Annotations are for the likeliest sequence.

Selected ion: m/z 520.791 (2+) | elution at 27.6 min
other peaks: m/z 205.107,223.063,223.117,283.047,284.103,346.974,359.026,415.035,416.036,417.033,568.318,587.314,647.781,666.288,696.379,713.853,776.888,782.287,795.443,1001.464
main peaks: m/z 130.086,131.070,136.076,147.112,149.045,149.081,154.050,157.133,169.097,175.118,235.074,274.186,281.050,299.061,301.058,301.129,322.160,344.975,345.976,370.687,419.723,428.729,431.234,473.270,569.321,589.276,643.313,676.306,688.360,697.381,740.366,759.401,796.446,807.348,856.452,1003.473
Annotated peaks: 147.112 y1; 473.270 y5; 587.314 y6; 688.360 y7; 759.401 y8; 856.452 y9; 428.729 y9++; 130.086 y1-NH3; 419.723 y9-H2O++; 157.133 a2
Hits:
- AIPATNPATGK | confident
Mods: none | Chemical formula: C45H77N13O15 | Explained intensity: 24% | Bond coverage: 6 of 10 | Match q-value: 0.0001 | Measured neutral mass: 1039.567 Da | Residues whose order the peaks leave open: A1-I2, P7-G10

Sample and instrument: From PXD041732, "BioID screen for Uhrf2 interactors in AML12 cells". The sample was obtained from Mus musculus. Sample details: strain: AML12; material: hepatocyte cell line cells; genotype: doxycycline-inducible Uhrf2-BioID; treatment: doxycycline + MG-132; dose: doxycycline 10 ug/ml, MG-132 5 uM; medium: DMEM, 10% FBS, 1% penicillin/streptomycin, 50 uM biotin; extract: streptavidin pull-down of biotinylated proteins. Protein cleavage by trypsin. Tandem mass spectra were obtained on Q Exactive HF.